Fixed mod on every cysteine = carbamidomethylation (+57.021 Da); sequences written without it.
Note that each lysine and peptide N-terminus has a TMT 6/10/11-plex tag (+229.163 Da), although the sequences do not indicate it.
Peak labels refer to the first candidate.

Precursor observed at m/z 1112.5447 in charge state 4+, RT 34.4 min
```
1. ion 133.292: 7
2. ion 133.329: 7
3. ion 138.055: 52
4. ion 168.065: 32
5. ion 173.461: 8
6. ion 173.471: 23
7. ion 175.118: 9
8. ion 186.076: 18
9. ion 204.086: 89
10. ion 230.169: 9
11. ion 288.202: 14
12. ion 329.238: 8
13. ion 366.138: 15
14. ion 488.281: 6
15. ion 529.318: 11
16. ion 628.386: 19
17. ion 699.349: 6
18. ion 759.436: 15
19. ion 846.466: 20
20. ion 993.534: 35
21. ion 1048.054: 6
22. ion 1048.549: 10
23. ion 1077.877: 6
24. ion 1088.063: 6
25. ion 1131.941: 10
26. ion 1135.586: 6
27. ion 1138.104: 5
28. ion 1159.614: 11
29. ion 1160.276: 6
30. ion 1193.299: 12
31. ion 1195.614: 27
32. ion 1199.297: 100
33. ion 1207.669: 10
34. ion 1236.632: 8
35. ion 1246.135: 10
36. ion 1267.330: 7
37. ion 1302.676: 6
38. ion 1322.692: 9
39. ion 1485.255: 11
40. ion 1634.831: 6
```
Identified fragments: nothing assigned
Rank 1: unknown
Neutral mass: 4446.150 Da

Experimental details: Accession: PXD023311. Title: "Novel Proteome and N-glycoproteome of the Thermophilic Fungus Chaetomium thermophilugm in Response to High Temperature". Sampled organism(s): Thermochaetoides thermophila. Sample conditions: strain: CGMCC 3.17990; material: mycelium; medium: CCM medium; time: 3 days growth; temperature: 30, 50 and 55 °C mixed in one TMT set; fraction: 17. Peptides were generated by digestion with trypsin. Spectra were acquired by HCD fragmentation; the instrument was Q Exactive Plus.